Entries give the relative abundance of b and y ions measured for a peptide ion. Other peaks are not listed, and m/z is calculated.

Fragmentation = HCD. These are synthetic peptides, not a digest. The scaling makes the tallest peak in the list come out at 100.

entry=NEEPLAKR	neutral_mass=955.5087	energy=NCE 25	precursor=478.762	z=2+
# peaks
175.119 [5] (y1)
244.093 [46] (b2)
292.698 [6] (y5^2)
303.214 [2] (y2)
357.219 [10] (y6^2)
373.135 [29] (b3)
374.251 [3] (y3)
421.740 [7] (y7^2)
487.335 [2] (y4)
583.272 [1] (b5)
584.388 [100] (y5)
654.309 [1] (b6)
713.430 [39] (y6)
842.473 [2] (y7)

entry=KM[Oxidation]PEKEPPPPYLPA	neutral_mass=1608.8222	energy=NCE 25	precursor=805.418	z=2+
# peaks
187.108 [82] (y2)
276.138 [20] (b2)
300.192 [12] (y3)
502.233 [2] (b4)
525.768 [5] (b9^2)
560.308 [2] (y5)
574.294 [3] (b10^2)
630.328 [2] (b5)
655.826 [19] (b11^2)
657.361 [2] (y6)
667.853 [1] (y12^2)
712.368 [100] (b12^2)
741.371 [7] (y13^2)
754.413 [1] (y7)
759.371 [6] (b6)
760.895 [6] (b13^2)
851.466 [11] (y8)
856.423 [1] (b7)
1310.645 [4] (b11)
1334.699 [10] (y12)
1423.729 [20] (b12)

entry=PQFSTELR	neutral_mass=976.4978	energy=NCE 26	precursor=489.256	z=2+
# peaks
175.119 [3] (y1)
226.119 [49] (b2)
288.203 [14] (y2)
303.166 [1] (y5^2)
373.187 [8] (b3)
417.246 [3] (y3)
440.730 [3] (y7^2)
460.219 [1] (b4)
518.293 [5] (y4)
605.325 [25] (y5)
690.309 [2] (b6)
752.394 [100] (y6)
880.452 [26] (y7)

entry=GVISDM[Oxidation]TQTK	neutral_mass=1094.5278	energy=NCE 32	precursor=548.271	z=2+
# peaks
147.113 [13] (y1)
157.097 [24] (b2)
248.160 [5] (y2)
270.181 [12] (b3)
357.213 [3] (b4)
376.219 [4] (y3)
413.684 [6] (y7^2)
470.226 [27] (y8^2)
477.267 [6] (y4)
624.302 [13] (y5)
739.329 [26] (y6)
826.361 [100] (y7)
939.445 [32] (y8)

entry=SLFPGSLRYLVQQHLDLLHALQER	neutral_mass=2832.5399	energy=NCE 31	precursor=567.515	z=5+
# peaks
175.119 [31] (y1)
201.123 [67] (b2)
348.192 [10] (b3)
377.204 [42] (y6^2)
432.220 [15] (y3)
448.918 [6] (y11^3)
490.288 [12] (y8^2)
511.277 [6] (b9^2)
534.290 [6] (y13^3)
545.304 [30] (y4)
547.801 [6] (y9^2)
567.819 [34] (b10^2)
604.343 [20] (y10^2)
605.008 [4] (y15^3)
616.341 [69] (y5)
617.353 [25] (b11^2)
659.362 [100] (y16^3)
672.873 [26] (y11^2)
702.382 [6] (b7)
711.396 [5] (y17^3)
736.902 [7] (y12^2)
745.412 [13] (b13^2)
753.400 [38] (y6)
778.101 [6] (y19^3)
797.108 [40] (y20^3)
800.931 [18] (y13^2)
829.459 [29] (y21^3)
850.466 [4] (y14^2)
858.483 [11] (b8)
866.484 [29] (y7)
907.008 [14] (y15^2)
979.568 [5] (y8)
1094.595 [5] (y9)
1207.679 [5] (y10)